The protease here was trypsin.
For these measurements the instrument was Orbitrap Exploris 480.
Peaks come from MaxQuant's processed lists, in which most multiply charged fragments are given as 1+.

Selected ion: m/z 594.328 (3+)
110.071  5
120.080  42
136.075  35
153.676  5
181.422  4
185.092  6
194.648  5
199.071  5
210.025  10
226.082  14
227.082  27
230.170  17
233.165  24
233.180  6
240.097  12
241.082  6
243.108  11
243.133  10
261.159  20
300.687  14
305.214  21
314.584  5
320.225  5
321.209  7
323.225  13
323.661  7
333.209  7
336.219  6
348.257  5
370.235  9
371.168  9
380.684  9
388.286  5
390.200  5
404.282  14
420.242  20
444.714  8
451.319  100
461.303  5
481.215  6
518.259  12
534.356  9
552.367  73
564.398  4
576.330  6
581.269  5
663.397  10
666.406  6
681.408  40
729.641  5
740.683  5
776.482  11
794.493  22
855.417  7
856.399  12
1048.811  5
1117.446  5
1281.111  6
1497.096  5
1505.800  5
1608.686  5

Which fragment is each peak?
451.32 y1 +K[TMTpro], 552.37 y2 +T, 681.41 y3 +E, 794.49 y4 +L, 261.16 b2 +FL, 390.20 b3 +E, 518.26 b4 +Q, 534.36 y2-H2O, 663.40 y3-H2O, 776.48 y4-H2O, 233.17 a2, 243.11 int. QN, 243.13 int. LE, 371.17 int. QQN, 120.08 imm. F, 305.21 whole tag

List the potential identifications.
FLEQQNQVLETK[TMTpro], 99%

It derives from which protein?
Keratin, type II cytoskeletal 72 (Krt72, Q6IG04), residues 154 to 165; number of other genes with the same peptide: 3.